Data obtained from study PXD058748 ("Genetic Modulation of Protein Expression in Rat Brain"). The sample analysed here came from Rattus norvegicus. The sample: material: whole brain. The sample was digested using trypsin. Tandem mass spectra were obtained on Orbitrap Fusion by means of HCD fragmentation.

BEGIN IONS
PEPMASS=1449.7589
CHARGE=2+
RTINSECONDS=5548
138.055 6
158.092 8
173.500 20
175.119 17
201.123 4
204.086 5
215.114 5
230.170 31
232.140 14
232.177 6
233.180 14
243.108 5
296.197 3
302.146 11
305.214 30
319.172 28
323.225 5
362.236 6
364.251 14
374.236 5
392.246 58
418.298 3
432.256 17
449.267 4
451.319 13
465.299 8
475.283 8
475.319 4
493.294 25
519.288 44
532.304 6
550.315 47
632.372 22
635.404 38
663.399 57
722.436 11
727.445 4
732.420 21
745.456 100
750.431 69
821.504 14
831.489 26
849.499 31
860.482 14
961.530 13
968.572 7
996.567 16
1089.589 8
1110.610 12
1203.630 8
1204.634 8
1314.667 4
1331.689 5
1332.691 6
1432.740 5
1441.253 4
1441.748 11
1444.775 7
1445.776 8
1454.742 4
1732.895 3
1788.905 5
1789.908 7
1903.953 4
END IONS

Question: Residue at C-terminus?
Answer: Arginine (R).

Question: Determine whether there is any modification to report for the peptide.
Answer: Yes, record a TMTpro tag on the N-terminus.

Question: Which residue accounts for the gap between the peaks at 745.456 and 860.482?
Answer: The distance between the peaks is 115.026, which fits the residue mass of aspartate (D), 115.027.

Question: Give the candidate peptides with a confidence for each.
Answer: [TMTpro]-STGLSVFNGGTELQNQTDLLSLSGR
Match confidence: 99%
Alternatives: n/a

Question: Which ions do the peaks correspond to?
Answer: 745.456 -> y7; 750.431 -> b5; 392.246 -> b1; 663.399 -> b4; 550.315 -> b3; 519.288 -> y5; 635.404 -> a4; 849.499 -> b6; 305.214 -> intact tag; 319.172 -> y3; 831.489 -> b6-H2O; 493.294 -> b2; 632.372 -> y6; 732.420 -> b5-H2O; 175.119 -> y1; 432.256 -> y4; 996.567 -> b7; 364.251 -> a1; 821.504 -> a6; 860.482 -> y8; 232.140 -> y2; 961.530 -> y9; 1110.610 -> b8; 722.436 -> a5; 1441.748 -> prec-NH3 2+ isotope; 302.146 -> y3-NH3; 1204.634 -> y11 isotope; 475.283 -> b2-H2O; 465.299 -> a2; 1203.630 -> y11; 1445.776 -> y13 isotope; 158.092 -> y1-NH3; 1089.589 -> y10; 1789.908 -> y17 isotope; 1444.775 -> y13; 968.572 -> a7; 1332.691 -> y12 isotope; 532.304 -> b3-H2O; 243.108 -> internal-QN; 1331.689 -> y12; 1788.905 -> y17; 215.114 -> y2-NH3; 1314.667 -> y12-NH3; 201.123 -> internal-LS; 1454.742 -> b12; 727.445 -> y7-H2O; 1441.253 -> prec-NH3 2+

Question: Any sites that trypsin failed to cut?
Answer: None were missed.

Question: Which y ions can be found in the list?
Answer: y1, y2, y3, y4, y5, y6, y7, y8, y9, y10, y11, y12, y13 and y17.

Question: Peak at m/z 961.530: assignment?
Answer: What appears at m/z 961.530 is y9, namely the last 9 residues (TDLLSLSGR), charge 1+.